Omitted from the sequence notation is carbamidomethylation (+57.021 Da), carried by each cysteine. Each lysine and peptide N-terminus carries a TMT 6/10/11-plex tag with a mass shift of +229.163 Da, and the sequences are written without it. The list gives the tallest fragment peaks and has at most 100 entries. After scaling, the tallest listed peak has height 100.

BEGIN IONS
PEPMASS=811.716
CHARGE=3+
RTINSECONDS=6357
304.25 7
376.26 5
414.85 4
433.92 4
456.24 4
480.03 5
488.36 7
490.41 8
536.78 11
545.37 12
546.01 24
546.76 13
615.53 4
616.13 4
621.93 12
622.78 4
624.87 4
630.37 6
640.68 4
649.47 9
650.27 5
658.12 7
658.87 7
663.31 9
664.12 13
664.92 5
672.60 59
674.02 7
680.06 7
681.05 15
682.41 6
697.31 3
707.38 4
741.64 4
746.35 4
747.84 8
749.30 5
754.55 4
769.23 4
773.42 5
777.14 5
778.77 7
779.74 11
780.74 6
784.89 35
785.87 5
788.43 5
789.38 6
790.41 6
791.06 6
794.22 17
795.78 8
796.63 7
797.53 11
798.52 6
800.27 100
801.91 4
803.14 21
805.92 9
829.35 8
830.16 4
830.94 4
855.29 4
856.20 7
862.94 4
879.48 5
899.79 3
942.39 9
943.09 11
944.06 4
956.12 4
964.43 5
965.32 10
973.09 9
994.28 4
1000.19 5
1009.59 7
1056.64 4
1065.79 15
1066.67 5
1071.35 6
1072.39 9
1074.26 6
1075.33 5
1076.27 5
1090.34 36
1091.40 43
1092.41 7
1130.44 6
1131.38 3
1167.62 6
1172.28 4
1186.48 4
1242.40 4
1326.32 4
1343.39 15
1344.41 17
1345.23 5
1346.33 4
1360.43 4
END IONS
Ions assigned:
ion	m/z
y10++	546.01
b9++	621.93
b10-H2O++	663.31
b10++	672.60
y14++	746.35
y7+	777.14
y15-NH3++ or y15-H2O++	794.22
y15++	803.14
prec-H2O+++	805.92
b6+	942.39
b16++	973.09
b18++	1065.79
b7+	1071.35
y10-H2O+	1072.39
y10+	1090.34
b9+	1242.40
b10+	1343.39
y13-H2O+	1344.41
y13-H2O+ M+1	1345.23
Rank 1: ASM[Oxidation]MYLENGTPDTAAM[Oxidation]ALER [0.50]; else ASMM[Oxidation]YLENGTPDTAAM[Oxidation]ALER [0.45]
The peaks do not settle the modification site.

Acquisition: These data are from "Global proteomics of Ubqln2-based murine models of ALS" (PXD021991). Species listed for the study: Homo sapiens and Mus musculus. Recorded for this sample: material: hippocampus; tmt channels: Ubqln2 knockout and wild type littermates mixed; method: TMT10-plex SPS-MS3, Orbitrap Fusion; fraction: 4. The protein sample was treated with trypsin for digestion. The peptide ions were fragmented by CID. Fragment m/z values are accurate only to about 0.5.